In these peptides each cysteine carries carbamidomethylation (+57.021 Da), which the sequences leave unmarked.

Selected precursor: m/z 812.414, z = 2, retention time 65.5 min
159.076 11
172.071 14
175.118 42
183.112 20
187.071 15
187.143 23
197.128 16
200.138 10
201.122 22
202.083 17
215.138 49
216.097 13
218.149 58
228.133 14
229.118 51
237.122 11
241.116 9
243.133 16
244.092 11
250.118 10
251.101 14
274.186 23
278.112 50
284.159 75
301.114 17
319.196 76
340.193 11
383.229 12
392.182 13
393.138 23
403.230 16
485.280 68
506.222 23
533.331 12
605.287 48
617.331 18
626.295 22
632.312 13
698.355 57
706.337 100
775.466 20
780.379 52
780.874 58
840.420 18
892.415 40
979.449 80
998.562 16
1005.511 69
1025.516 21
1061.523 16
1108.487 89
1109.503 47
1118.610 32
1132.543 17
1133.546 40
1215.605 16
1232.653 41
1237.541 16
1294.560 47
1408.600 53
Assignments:
- y2 +AK, 218.149
- y3 +T, 319.196
- y5 +TI, 533.331
- y7 +KN, 775.466
- y9 +DD, 1005.511
- y10 +I, 1118.610
- y11 +N, 1232.653
- y12^2 +Y, 698.355
- b2 +LD, 229.118
- b3 +Y, 392.182
- b4 +N, 506.222
- y2-H2O, 200.138
- y11-NH3, 1215.605
- a2, 201.122
- int. DYN, 393.138
Plausible peptides:
* LDYNIDDKNTITAK (near certain)
Formula: C70H114N18O26
Matched intensity: 27%
Backbone bonds with an ion: 8 of 13
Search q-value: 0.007

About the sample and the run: The digest was prepared with trypsin. The instrument was Q Exactive.